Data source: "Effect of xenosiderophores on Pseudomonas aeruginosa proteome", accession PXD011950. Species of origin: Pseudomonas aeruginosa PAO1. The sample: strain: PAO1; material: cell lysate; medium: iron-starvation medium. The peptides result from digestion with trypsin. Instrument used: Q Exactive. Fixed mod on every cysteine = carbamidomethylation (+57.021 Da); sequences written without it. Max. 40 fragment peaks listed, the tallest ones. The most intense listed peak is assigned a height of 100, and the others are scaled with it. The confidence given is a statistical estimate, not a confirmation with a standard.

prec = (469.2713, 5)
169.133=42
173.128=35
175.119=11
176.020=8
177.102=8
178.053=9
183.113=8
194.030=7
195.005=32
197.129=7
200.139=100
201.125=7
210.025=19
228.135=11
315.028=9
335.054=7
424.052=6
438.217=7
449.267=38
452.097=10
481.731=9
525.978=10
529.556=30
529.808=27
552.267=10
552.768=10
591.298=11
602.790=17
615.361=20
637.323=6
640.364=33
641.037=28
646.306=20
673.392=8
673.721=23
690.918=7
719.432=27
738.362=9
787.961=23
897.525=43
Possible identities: {"NIPVGSTVHGIELKPGKGAQIAR": 0.90}
Monoisotopic mass: 2341.3230 Da | Mass error: -1.2 ppm | Share of listed intensity explained: 56% | Cleavages seen: 9 of 22 | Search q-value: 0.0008 | Precursor neutral mass: 2341.320 Da | Order not shown by the fragments: N1-I2, G5-V8, I11-K14, P15-K17, G18-A22
Marked peaks: [(175.119, "y1"), (615.361, "y6"), (897.525, "y9"), (449.267, "y9++"), (690.918, "y13++"), (719.432, "y14++"), (787.961, "y15++"), (640.364, "y19+++"), (673.392, "y20+++"), (228.135, "b2"), (200.139, "a2"), (169.133, "int(PV-CO)"), (173.128, "int(TV-CO)"), (183.113, "int(TV-H2O)"), (197.129, "int(PV)"), (201.125, "int(TV)")]